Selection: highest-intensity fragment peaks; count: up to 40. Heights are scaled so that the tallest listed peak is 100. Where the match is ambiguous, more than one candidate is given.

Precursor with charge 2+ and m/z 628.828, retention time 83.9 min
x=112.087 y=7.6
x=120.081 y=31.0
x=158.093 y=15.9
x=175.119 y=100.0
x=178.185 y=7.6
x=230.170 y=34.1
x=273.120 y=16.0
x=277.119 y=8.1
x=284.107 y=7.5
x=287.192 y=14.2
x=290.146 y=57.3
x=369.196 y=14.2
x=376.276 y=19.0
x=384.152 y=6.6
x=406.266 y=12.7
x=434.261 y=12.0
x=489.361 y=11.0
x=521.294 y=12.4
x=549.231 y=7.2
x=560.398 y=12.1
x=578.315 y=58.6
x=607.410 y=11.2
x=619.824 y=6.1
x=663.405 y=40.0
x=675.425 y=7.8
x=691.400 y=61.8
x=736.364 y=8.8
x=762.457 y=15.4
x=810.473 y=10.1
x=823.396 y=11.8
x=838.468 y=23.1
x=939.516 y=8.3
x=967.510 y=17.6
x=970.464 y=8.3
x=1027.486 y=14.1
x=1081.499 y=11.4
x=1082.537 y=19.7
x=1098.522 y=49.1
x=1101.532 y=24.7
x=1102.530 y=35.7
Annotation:
112.087,immonium R-NH3
120.081,immonium F
158.093,y1-NH3
175.119,y1
230.170,intact tag
273.120,y2-NH3
277.119,int(FE)
287.192,b1
290.146,y2
406.266,a2
434.261,b2
521.294,b3
549.231,y4-NH3
578.315,b4
619.824,p-H2O^2
663.405,a5
691.400,b5
736.364,y6
810.473,a6
823.396,y7
838.468,b6
939.516,a7
967.510,b7
970.464,y8
1082.537,b8
Ranking:
1) [TMT6plex]-GFSGIFEDR (high, 99%)
Monoisotopic mass: 1255.6400 Da
Intensity explained: 71%
Bonds covered: 8 of 8
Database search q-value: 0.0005
Protein: Platelet-derived growth factor receptor beta (PDGFRB, P09619)
Protein positions: 178-186
Neutral mass: 1255.641 Da
Residues whose order the peaks leave open: none

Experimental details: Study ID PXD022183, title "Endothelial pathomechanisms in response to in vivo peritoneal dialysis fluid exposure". The sample was taken from Homo sapiens. The study examines how exposure to conventional glucose-based peritoneal dialysis fluid changes the proteome of peritoneal vascular endothelium. Omental arterioles were micro-dissected from biopsies of children on peritoneal dialysis and of age-matched controls with normal renal function, then compared by TMT multiplexed proteomics; a parallel in vitro endothelial cell model tested dialysis fluid with and without alanyl-glutamine. The proteins were cleaved with trypsin. MS/MS on Q Exactive, fragmentation by HCD.